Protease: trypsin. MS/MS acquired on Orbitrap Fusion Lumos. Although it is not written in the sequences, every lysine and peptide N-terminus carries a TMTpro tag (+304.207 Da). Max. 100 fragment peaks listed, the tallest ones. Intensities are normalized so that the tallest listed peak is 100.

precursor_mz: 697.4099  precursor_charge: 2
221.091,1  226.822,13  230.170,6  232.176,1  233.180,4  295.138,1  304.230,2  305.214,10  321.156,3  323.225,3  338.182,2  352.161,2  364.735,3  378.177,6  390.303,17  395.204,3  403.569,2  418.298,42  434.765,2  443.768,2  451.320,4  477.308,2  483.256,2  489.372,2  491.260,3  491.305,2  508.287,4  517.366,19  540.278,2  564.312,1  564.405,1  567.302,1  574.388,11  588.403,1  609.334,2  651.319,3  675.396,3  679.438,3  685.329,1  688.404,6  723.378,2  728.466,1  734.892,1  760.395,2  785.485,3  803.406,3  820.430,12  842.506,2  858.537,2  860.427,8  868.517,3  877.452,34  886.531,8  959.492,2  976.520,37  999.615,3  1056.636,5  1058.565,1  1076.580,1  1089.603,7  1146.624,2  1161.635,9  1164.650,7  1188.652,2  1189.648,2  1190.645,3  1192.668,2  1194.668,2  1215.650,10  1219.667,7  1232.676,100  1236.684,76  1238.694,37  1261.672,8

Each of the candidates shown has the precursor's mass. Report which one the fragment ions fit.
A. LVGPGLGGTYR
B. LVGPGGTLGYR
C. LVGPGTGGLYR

Option B.

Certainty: very strong
Fragment ions:
int(GY)	221.091
cleaved tag	305.214
y2-NH3	321.156
y2	338.182
y3-NH3	378.177
a1	390.303
y3	395.204
b1	418.298
int(PGGTLG)	483.256
a2	489.372
y4-NH3	491.260
y4	508.287
b2	517.366
b3	574.388
y5	609.334
parent-H2O++	688.404
y7	723.378
b5	728.466
b6	785.485
y8-NH3	803.406
y8	820.430
a7	858.537
y9-NH3	860.427
b7-H2O	868.517
y9	877.452
b7	886.531
y10-NH3	959.492
y10	976.520
b8	999.615
b9	1056.636